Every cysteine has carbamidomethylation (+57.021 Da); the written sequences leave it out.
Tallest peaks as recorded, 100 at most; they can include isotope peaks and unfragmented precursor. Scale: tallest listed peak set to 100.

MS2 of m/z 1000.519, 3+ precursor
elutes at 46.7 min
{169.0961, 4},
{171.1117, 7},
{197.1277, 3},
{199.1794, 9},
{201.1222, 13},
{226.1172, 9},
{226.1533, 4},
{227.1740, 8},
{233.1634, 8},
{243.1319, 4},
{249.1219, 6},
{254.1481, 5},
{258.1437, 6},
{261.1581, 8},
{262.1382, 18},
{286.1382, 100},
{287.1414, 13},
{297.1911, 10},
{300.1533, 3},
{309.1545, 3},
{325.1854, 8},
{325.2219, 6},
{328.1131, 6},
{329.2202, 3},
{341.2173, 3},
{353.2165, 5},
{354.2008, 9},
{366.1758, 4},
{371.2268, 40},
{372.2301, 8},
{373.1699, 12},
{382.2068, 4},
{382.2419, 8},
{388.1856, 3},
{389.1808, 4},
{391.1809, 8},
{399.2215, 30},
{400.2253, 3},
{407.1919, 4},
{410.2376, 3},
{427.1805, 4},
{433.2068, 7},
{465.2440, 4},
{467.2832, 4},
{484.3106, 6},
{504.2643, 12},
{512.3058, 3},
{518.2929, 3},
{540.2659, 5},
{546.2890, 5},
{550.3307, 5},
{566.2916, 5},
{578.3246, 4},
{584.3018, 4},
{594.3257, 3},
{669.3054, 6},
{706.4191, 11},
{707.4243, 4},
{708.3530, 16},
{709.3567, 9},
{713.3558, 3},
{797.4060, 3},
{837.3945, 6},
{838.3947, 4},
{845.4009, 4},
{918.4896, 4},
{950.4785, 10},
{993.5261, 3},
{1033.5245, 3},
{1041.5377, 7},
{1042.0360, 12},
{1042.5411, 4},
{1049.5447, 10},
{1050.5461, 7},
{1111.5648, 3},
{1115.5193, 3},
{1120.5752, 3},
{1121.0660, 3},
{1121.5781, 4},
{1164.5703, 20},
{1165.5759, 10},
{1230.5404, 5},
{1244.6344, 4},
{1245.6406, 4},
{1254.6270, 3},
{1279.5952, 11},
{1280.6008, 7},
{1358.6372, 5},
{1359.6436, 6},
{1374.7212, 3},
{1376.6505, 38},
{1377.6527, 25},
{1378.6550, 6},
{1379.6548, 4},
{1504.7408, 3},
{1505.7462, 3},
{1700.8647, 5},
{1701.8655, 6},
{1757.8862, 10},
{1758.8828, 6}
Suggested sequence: IGDIIFTGTPAGVGPVKPN[Deamidated]DVLEGFLEDK
Assignment confidence: 99%
Alternative assignments: -
Modifications: deamidation on N19; Monoisotopic mass: 2998.5539 Da; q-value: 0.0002; Protein: Fumarylacetoacetate (FAA) hydrolase (Fjoh_4986, A5F9Y5); Taxon: Flavobacterium johnsoniae; Stretches of unproven order: I1-G2, F6-T7, G8-T9, P10-V13, P15-V16, G24-F25, D28-K29
Annotation: 286.1382 b3+, 371.2268 a4+, 1376.6505 y12+, 399.2215 b4+, 1377.6527 y12+ isotope, 1164.5703 y10+, 262.1382 y2+, 708.3530 y6+, 287.1414 b3+ isotope, 504.2643 y4+, 373.1699 y3-H2O+, 1042.0360 y20++ isotope, 1279.5952 y11+, 1049.5447 y9+, 1757.8862 y16+, 1165.5759 y10+ isotope, 950.4785 y8+, 709.3567 y6+ isotope, 199.1794 int II-CO, 226.1172 int PAG, 261.1581 int IF, 233.1634 int IF-CO, 325.1854 int PAGV, 382.2419 int GPVK, 372.2301 a4+ isotope, 391.1809 y3+, 227.1740 int II, 1050.5461 y9+ isotope, 171.1117 b2+, 1041.5377 y20++, 1280.6008 y11+ isotope, 1378.6550 y12+ 2nd isotope, 1359.6436 y12-H2O+ isotope, 669.3054 int PN[Deamidated]DVLE, 328.1131 int PN[Deamidated]D, 325.2219 int PVK, 837.3945 y7+, 249.1219 int FT, 258.1437 a3+, 1758.8828 y16+ isotope, 484.3106 a5+, 1701.8655 y15+ isotope, 1358.6372 y12-H2O+, 1700.8647 y15+, 540.2659 int PN[Deamidated]DVL, 254.1481 int VGP, 353.2165 int VGPV, 243.1319 int LE, 838.3947 y7+ isotope, 1042.5411 y20++ 2nd isotope, 427.1805 int PN[Deamidated]DV, 169.0961 int PA, 918.4896 b9+, 226.1533 int KP, 407.1919 int FTGT, 1379.6548 y12+ 3rd isotope, 382.2068 int PAGVG, 1244.6344 y24++, 400.2253 b4+ isotope, 1504.7408 y13+, 1120.5752 y22++, 197.1277 int PV, 1111.5648 y22-H2O++, 1505.7462 y13+ isotope, 300.1533 int LEG, 512.3058 b5+

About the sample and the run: Biological source: Flavobacterium johnsoniae UW101. Experimental condition: strain: UW101; material: soluble fraction; extract: SDS-PAGE gel bands, trypsin digest. Protease used: trypsin. Measurements were performed with Orbitrap Fusion Lumos as the instrument.